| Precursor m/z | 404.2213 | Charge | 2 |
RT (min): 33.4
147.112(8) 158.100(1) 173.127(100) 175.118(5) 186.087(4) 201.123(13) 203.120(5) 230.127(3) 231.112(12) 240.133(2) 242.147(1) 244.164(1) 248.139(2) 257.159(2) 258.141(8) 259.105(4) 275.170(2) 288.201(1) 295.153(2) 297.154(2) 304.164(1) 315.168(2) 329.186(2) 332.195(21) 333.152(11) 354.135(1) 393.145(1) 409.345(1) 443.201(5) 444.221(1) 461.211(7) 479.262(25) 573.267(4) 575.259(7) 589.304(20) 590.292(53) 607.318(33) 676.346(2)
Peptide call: SIQFGQK
Match confidence: confident, 98%
Lower-ranked matches: none found
Chemical formula: C36H58N10O11
Calculated mass: 806.4287 Da
Mass error: -0.7 ppm
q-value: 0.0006
Observed mass: 806.428 Da
Stretches of unproven order: S1-I2
What each peak is:
147.112(8)(y1) 158.100(1)(n/a) 173.127(100)(a2) 175.118(5)(n/a) 186.087(4)(int. GQ) 201.123(13)(b2) 203.120(5)(n/a) 230.127(3)(n/a) 231.112(12)(n/a) 240.133(2)(y4^2+) 242.147(1)(n/a) 244.164(1)(n/a) 248.139(2)(n/a) 257.159(2)(y2-18) 258.141(8)(y2-17) 259.105(4)(n/a) 275.170(2)(y2) 288.201(1)(n/a) 295.153(2)(n/a) 297.154(2)(n/a) 304.164(1)(y5^2+) 315.168(2)(y3-17) 329.186(2)(b3) 332.195(21)(y3) 333.152(11)(n/a) 354.135(1)(n/a) 393.145(1)(n/a) 409.345(1)(n/a) 443.201(5)(n/a) 444.221(1)(n/a) 461.211(7)(int. QFGQ) 479.262(25)(y4) 573.267(4)(n/a) 575.259(7)(n/a) 589.304(20)(n/a) 590.292(53)(y5-17) 607.318(33)(y5) 676.346(2)(n/a)

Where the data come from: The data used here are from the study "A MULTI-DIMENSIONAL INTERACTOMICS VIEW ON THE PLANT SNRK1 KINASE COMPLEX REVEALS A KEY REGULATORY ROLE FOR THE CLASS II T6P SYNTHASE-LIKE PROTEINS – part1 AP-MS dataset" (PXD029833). Organism(s): Arabidopsis thaliana. Digestion: trypsin.